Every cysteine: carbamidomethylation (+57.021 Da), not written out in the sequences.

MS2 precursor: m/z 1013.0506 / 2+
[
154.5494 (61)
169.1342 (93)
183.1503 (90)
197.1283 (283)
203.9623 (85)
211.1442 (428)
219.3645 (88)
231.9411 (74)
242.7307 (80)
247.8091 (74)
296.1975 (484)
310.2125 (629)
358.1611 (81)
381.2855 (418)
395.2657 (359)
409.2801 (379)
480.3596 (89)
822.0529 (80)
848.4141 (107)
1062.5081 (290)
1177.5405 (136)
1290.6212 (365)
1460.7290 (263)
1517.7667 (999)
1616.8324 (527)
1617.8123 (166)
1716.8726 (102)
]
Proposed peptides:
#1 LPVVVGGLLDVDCAEDIIK: confident, 99%
Calculated monoisotopic mass: 2024.0864 Da
Precursor error: +0.1 ppm
Measured neutral mass: 2024.087 Da
Order taken from the database: L1-P2, G7-L8, V11-D12, C13-K19
Explained peaks: 848.4141 is y7; 1062.5081 is y9; 1177.5405 is y10; 1290.6212 is y11; 1460.7290 is y13; 1517.7667 is y14; 1616.8324 is y15; 211.1442 is b2; 310.2125 is b3; 409.2801 is b4; 183.1503 is a2; 381.2855 is a4; 169.1342 is int(PV-28); 197.1283 is int(PV); 296.1975 is int(PVV); 358.1611 is int(EDI); 395.2657 is int(PVVV)

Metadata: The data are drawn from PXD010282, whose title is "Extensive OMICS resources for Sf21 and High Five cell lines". The study covers Spodoptera frugiperda and Trichoplusia ni. Sample details: strain: High Five; material: cells; extract: tryptic peptides, high pH reversed-phase prefractionated; method: MaxQuant Andromeda peak list, HCD FTMS. Enzyme: trypsin. Fragment peaks have been charge-reduced to 1+ wherever their charge could be determined.